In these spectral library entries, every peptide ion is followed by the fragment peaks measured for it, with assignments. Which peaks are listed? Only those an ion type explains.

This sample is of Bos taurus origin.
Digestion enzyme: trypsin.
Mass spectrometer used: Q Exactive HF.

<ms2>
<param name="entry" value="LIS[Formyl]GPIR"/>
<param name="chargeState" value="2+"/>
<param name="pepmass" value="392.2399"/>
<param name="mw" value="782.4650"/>
<masses>70.066 86.097 175.118 199.180 227.174 342.201 442.279 557.305 670.384</masses>
<heights>6 100 4 51 12 8 30 44 7</heights>
<ion>"imm(P)" "imm(L/I)" "y1" "a2" "b2" "b3" "y4" "y5" "y6"</ion>
</ms2>
Confidence: 0.90

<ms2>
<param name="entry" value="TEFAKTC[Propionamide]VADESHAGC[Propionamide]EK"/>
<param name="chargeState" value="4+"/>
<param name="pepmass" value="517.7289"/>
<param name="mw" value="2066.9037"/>
<masses>147.113 258.144 276.156 358.163 401.678 431.194 457.198 466.201 507.225 523.713 559.232 578.258 608.766 715.318 802.347 931.396 1046.430 1117.465</masses>
<heights>46 36 34 12 18 11 12 15 27 45 100 38 51 21 21 9 14 14</heights>
<ion>"y1" "y2-H2O" "y2" "y6(2+)" "y7(2+)" "b4-H2O" "y8-H2O(2+)" "y8(2+)" "y4" "y9(2+)" "y10(2+)" "y5" "y11(2+)" "y6" "y7" "y8" "y9" "y10"</ion>
</ms2>
Confidence: 0.90

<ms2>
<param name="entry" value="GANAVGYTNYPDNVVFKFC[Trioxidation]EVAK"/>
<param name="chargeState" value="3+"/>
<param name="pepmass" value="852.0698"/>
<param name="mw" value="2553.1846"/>
<masses>200.140 201.124 218.150 228.135 243.109 285.158 286.153 314.145 317.217 327.132 413.215 426.196 446.260 597.256 744.324 872.418 1011.449 1019.484 1118.556 1543.747</masses>
<heights>26 18 92 14 60 13 35 100 57 21 35 16 27 26 28 58 15 90 64 33</heights>
<ion>"y2-H2O" "y2-NH3" "y2" "AVG internal" "b3" "NAV internal" "a4" "b4" "y3" "PDN internal" "b5" "PDNV internal" "y4" "y5" "y6" "y7" "b10" "y8" "y9" "y13"</ion>
</ms2>
Confidence: 0.90

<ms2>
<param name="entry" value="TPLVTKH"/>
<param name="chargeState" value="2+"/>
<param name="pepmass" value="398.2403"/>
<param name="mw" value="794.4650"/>
<masses>70.066 72.081 74.061 84.081 86.097 110.072 156.077 171.113 181.097 183.149 185.165 199.108 211.143 213.159 230.150 266.160 284.170 294.180 299.189 310.212 312.190 338.710 347.716 383.266 385.219 389.234 411.261 484.288 512.313 539.357 597.372</masses>
<heights>74 26 35 38 100 37 95 35 4 16 8 21 16 4 25 5 9 6 9 7 13 4 93 5 13 9 10 24 4 8 17</heights>
<ion>"imm(P)" "imm(V)" "a1" "imm(K-NH3)" "imm(L/I)" "imm(H)" "y1" "a2" "b2-H2O" "PL-CO internal" "LV-CO internal" "b2" "PL internal" "LV internal" "TK internal" "y2-H2O" "y2" "b3-H2O" "y5(2+)" "PLV internal" "b3" "y6-H2O(2+)" "y6(2+)" "a4" "y3" "prec-H2O(2+)" "b4" "y4" "b5" "PLVTK internal" "y5"</ion>
</ms2>
Confidence: 0.99